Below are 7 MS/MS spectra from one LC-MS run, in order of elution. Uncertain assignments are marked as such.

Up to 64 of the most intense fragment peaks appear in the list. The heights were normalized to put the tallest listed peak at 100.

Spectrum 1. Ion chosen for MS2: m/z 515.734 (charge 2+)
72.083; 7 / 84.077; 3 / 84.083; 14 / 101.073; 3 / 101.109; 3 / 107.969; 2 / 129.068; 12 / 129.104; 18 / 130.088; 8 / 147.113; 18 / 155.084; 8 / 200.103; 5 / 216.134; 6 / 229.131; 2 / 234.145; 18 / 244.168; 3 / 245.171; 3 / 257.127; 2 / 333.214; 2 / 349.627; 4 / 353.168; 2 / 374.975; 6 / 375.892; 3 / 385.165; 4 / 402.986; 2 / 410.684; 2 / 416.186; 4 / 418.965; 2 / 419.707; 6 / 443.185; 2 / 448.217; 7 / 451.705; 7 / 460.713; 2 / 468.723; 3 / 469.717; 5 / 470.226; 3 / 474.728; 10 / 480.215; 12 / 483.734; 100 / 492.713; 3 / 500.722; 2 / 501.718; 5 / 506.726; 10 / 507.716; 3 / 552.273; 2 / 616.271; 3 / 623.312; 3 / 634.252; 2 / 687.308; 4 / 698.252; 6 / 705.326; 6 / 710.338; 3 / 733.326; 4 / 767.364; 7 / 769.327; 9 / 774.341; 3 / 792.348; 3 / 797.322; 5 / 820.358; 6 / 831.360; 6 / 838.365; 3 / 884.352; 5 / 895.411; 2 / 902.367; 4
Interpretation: unidentified

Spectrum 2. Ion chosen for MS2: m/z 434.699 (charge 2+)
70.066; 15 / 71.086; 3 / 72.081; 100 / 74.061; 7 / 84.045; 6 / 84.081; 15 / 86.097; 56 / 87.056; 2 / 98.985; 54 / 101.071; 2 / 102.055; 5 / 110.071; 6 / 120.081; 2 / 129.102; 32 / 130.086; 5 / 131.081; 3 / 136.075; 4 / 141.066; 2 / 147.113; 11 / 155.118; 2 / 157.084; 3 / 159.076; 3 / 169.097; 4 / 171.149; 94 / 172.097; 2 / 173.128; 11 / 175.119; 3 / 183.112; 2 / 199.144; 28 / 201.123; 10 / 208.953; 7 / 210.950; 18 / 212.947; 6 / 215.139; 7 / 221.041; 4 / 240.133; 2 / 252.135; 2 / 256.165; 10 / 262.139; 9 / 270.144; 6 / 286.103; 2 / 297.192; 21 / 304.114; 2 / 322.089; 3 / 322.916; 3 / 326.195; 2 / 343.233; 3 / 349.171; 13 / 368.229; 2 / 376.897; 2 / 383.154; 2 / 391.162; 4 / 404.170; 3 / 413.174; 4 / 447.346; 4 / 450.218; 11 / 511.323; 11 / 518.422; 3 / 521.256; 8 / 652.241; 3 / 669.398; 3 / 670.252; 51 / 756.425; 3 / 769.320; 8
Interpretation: VVC[+45.9877]ATSDK
How sure: 90%
Fragment matches:
* 147.11 = y(1)
* 262.14 = y(2)
* 349.17 = y(3)
* 450.22 = y(4)
* 521.26 = y(5)
* 670.25 = y(6)
* 769.32 = y(7)
* 199.14 = b(2)
* 129.10 = y(1)-18
* 130.09 = y(1)-17
* 652.24 = y(6)-18
* 171.15 = a(2)
* 221.04 = int C[+45.9877]A
* 286.10 = int TSD-18
* 304.11 = int TSD
* 322.09 = int C[+45.9877]AT
* 72.08 = Imm-V
* 74.06 = Imm-T
* 84.08 = Imm-K-17

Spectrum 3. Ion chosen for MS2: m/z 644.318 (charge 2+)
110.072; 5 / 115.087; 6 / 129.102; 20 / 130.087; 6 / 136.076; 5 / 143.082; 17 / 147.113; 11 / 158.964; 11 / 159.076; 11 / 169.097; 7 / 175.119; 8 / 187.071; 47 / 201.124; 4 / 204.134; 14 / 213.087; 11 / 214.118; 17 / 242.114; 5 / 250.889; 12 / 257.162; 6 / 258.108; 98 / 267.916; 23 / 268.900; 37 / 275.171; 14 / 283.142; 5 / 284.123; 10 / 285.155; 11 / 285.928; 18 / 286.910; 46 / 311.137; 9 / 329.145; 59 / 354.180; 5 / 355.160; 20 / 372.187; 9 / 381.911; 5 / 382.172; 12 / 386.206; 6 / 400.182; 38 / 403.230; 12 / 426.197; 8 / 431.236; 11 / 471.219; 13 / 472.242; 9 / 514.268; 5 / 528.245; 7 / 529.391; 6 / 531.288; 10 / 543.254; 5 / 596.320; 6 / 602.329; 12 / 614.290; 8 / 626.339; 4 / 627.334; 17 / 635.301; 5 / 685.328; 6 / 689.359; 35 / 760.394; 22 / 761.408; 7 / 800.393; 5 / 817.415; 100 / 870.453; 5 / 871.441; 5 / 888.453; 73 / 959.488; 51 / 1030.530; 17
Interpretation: DAAAAAGASAQQAGK
How sure: 99%
Fragment matches:
* 147.11 = y(1)
* 204.13 = y(2)
* 275.17 = y(3)
* 403.23 = y(4)
* 531.29 = y(5)
* 602.33 = y(6)
* 689.36 = y(7)
* 760.39 = y(8)
* 817.42 = y(9)
* 888.45 = y(10)
* 959.49 = y(11)
* 1030.53 = y(12)
* 187.07 = b(2)
* 258.11 = b(3)
* 329.15 = b(4)
* 400.18 = b(5)
* 471.22 = b(6)
* 528.25 = b(7)
* 129.10 = y(1)-18
* 130.09 = y(1)-17
* 257.16 = y(3)-18
* 386.21 = y(4)-17
* 372.19 = y(8)-17^2+
* 800.39 = y(9)-17
* 311.14 = b(4)-18
* 382.17 = b(5)-18
* 159.08 = a(2)
* 115.09 = int AA-28
* 143.08 = int AA
* 214.12 = int AAA
* 285.16 = int AAAA

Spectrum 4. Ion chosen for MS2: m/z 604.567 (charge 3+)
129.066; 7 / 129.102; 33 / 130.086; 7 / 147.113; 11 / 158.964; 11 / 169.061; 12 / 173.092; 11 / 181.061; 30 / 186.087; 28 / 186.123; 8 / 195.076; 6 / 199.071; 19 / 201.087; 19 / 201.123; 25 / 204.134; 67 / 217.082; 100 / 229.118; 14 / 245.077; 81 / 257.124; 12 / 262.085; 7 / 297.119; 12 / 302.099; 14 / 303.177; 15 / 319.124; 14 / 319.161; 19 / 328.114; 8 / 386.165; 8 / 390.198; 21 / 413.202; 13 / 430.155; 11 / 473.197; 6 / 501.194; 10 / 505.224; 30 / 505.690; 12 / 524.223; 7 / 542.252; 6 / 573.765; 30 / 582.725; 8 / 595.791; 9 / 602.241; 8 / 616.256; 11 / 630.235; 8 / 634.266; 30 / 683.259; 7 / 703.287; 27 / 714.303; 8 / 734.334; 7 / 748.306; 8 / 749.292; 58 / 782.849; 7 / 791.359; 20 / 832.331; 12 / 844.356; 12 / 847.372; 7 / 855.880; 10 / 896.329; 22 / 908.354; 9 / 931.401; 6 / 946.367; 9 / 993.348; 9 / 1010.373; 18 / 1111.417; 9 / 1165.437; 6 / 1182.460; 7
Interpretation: DEGQAEATNM(ox)DEDADGK
How sure: 99%
Fragment matches:
* 147.11 = y(1)
* 204.13 = y(2)
* 319.16 = y(3)
* 390.20 = y(4)
* 505.22 = y(5)
* 634.27 = y(6)
* 749.29 = y(7)
* 896.33 = y(8)
* 1010.37 = y(9)
* 505.69 = y(9)^2+
* 1111.42 = y(10)
* 1182.46 = y(11)
* 245.08 = b(2)
* 302.10 = b(3)
* 430.16 = b(4)
* 501.19 = b(5)
* 630.24 = b(6)
* 129.10 = y(1)-18
* 130.09 = y(1)-17
* 186.12 = y(2)-18
* 616.26 = y(6)-18
* 832.33 = y(8)-64
* 946.37 = y(9)-64
* 993.35 = y(9)-17
* 1165.44 = y(11)-17
* 582.73 = y(11)-18^2+
* 683.26 = b(7)-18
* 217.08 = a(2)
* 473.20 = a(5)
* 602.24 = a(6)
* 173.09 = int AT
* 186.09 = int GQ
* 201.09 = int AE
* 257.12 = int GQA
* 262.09 = int NM(ox)
* 386.17 = int EGQA

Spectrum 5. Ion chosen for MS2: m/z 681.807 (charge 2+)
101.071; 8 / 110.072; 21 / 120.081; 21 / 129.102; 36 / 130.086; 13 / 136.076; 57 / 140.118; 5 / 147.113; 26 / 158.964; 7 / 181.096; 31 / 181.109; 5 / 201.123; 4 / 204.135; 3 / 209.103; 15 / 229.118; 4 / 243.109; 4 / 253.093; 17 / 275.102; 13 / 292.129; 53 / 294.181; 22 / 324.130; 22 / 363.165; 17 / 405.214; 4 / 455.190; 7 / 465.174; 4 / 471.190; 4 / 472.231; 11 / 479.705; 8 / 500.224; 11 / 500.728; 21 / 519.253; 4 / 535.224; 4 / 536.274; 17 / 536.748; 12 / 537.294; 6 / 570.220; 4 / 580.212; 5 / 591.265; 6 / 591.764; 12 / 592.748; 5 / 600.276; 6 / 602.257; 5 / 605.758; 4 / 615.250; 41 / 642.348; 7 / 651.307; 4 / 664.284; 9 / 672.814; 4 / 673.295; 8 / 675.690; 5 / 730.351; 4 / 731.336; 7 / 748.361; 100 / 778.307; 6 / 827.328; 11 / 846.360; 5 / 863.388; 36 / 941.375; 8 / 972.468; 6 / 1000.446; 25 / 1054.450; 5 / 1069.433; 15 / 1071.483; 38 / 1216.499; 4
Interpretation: YQAHDPDNQFK
How sure: 99%
Fragment matches:
* 147.11 = y(1)
* 294.18 = y(2)
* 651.31 = y(5)
* 748.36 = y(6)
* 863.39 = y(7)
* 1000.45 = y(8)
* 500.73 = y(8)^2+
* 1071.48 = y(9)
* 600.28 = y(10)^2+
* 292.13 = b(2)
* 363.17 = b(3)
* 500.22 = b(4)
* 615.25 = b(5)
* 827.33 = b(7)
* 941.38 = b(8)
* 471.19 = b(8)^2+
* 1069.43 = b(9)
* 535.22 = b(9)^2+
* 1216.50 = b(10)
* 129.10 = y(1)-18
* 130.09 = y(1)-17
* 405.21 = y(3)-17
* 519.25 = y(4)-17
* 730.35 = y(6)-18
* 731.34 = y(6)-17
* 846.36 = y(7)-17
* 1054.45 = y(9)-17
* 591.27 = y(10)-18^2+
* 591.76 = y(10)-17^2+
* 275.10 = b(2)-17
* 472.23 = a(4)
* 673.30 = p-17^2+
* 181.11 = int AH-28
* 209.10 = int AH
* 243.11 = int NQ
* 253.09 = int HD
* 324.13 = int AHD
* 455.19 = int PDNQ
* 465.17 = int HDPD
* 602.26 = int PDNQF
* 101.07 = Imm-Q
* 110.07 = Imm-H
* 120.08 = Imm-F
* 136.08 = Imm-Y

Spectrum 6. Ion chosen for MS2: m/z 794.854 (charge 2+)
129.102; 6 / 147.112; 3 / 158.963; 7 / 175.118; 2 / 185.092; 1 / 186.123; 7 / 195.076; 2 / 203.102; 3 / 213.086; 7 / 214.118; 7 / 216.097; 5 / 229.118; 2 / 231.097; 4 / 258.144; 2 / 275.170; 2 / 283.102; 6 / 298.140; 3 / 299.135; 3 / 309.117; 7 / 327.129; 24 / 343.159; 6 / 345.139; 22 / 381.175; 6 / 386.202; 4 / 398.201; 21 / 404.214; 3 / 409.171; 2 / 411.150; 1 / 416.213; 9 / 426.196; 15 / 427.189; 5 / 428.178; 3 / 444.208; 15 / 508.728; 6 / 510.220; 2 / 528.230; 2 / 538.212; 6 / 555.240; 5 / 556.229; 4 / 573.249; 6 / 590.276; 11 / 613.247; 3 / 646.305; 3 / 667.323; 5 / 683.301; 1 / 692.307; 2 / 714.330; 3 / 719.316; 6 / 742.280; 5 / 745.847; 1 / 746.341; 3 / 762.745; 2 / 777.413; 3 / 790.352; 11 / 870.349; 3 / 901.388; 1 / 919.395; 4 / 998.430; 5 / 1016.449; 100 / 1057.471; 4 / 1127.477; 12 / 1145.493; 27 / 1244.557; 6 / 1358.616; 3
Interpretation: ETNVEPEAEGEEQK
How sure: 99%
Fragment matches:
* 147.11 = y(1)
* 275.17 = y(2)
* 404.21 = y(3)
* 590.28 = y(5)
* 719.32 = y(6)
* 790.35 = y(7)
* 919.40 = y(8)
* 1016.45 = y(9)
* 508.73 = y(9)^2+
* 1145.49 = y(10)
* 1244.56 = y(11)
* 1358.62 = y(12)
* 231.10 = b(2)
* 345.14 = b(3)
* 444.21 = b(4)
* 573.25 = b(5)
* 129.10 = y(1)-18
* 258.14 = y(2)-17
* 386.20 = y(3)-18
* 901.39 = y(8)-18
* 998.43 = y(9)-18
* 1127.48 = y(10)-18
* 213.09 = b(2)-18
* 327.13 = b(3)-18
* 426.20 = b(4)-18
* 555.24 = b(5)-18
* 556.23 = b(5)-17
* 203.10 = a(2)
* 416.21 = a(4)
* 186.12 = int NV-28
* 214.12 = int NV
* 216.10 = int TN
* 229.12 = int VE
* 298.14 = int PEA
* 343.16 = int NVE
* 613.25 = int PEAEGE

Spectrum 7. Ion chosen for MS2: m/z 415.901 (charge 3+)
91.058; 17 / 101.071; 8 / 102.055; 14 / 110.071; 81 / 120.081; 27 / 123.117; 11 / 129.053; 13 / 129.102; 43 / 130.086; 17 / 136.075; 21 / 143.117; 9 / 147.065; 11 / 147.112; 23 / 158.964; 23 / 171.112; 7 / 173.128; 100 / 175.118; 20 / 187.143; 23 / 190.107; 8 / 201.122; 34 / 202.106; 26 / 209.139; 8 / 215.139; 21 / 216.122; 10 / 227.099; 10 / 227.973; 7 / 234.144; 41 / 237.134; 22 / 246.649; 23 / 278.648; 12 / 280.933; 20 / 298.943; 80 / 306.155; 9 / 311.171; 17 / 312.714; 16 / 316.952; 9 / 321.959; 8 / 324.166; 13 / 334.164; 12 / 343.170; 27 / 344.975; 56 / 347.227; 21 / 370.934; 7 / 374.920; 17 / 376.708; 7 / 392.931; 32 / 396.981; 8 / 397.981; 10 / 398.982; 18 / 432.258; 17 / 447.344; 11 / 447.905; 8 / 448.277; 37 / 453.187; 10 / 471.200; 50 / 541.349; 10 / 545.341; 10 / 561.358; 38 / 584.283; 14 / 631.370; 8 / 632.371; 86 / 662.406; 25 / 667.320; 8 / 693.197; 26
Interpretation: HVSM(ox)ITITLSK
How sure: 99%
Fragment matches:
* 147.11 = y(1)
* 234.14 = y(2)
* 347.23 = y(3)
* 448.28 = y(4)
* 561.36 = y(5)
* 662.41 = y(6)
* 237.13 = b(2)
* 324.17 = b(3)
* 471.20 = b(4)
* 584.28 = b(5)
* 343.17 = b(6)^2+
* 129.10 = y(1)-18
* 130.09 = y(1)-17
* 306.16 = b(3)-18
* 453.19 = b(4)-18
* 227.10 = b(4)-18^2+
* 667.32 = b(6)-18
* 334.16 = b(6)-18^2+
* 209.14 = a(2)
* 110.07 = Imm-H

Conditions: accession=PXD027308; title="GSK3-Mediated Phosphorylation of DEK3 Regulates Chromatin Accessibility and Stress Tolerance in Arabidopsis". This one is from Arabidopsis thaliana. Sample details: material: seedling nuclei; time: 10 days old; genotype: DEK3-GFP wild type; treatment: GFP immunoprecipitation; extract: anti-GFP pull-down of cross-linked nuclear extract. Digestion: trypsin. MS instrument: Q Exactive | fragmentation: HCD.